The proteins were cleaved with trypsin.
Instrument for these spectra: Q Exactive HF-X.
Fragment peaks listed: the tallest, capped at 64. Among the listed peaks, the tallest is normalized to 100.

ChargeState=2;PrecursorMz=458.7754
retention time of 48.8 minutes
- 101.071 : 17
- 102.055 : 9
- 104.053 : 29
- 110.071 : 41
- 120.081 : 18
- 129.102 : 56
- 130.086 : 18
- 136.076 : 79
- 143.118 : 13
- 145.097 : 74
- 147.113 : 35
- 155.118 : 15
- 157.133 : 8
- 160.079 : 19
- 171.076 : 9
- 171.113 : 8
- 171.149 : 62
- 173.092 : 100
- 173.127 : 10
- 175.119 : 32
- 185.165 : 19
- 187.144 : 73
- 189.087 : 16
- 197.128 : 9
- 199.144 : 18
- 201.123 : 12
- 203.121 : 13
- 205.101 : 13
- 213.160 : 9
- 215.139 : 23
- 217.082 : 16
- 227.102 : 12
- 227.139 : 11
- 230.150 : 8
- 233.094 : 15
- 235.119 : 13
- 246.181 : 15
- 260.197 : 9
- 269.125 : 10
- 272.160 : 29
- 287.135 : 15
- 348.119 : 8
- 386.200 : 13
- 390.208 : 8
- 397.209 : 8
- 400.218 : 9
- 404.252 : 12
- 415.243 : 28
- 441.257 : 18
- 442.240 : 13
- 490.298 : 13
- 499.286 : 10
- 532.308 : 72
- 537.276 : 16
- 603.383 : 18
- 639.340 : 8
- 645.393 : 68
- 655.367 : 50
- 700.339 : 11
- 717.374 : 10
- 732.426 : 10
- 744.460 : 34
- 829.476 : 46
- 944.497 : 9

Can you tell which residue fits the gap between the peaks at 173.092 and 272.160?
Gap: 99.068 | Match: valine (V) | Residue mass: 99.068

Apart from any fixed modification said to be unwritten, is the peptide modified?
No, nothing to report.

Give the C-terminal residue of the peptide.
K (lysine).

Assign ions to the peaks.
129.102 -> y1-H2O, 130.086 -> y1-NH3, 145.097 -> a2, 147.113 -> y1, 173.092 -> b2, 246.181 -> y2, 272.160 -> b3, 287.135 -> internal GASA, 404.252 -> y4, 532.308 -> y6, 645.393 -> y7, 744.460 -> y8

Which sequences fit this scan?
1. TAVLGASAVK	high
Probable co-eluting peptide: VVMTDPEINTKK/3 at m/z 458.91, with 199.144 -> b2, 490.298 -> y4, 603.383 -> y5, 732.426 -> y6, 829.476 -> y7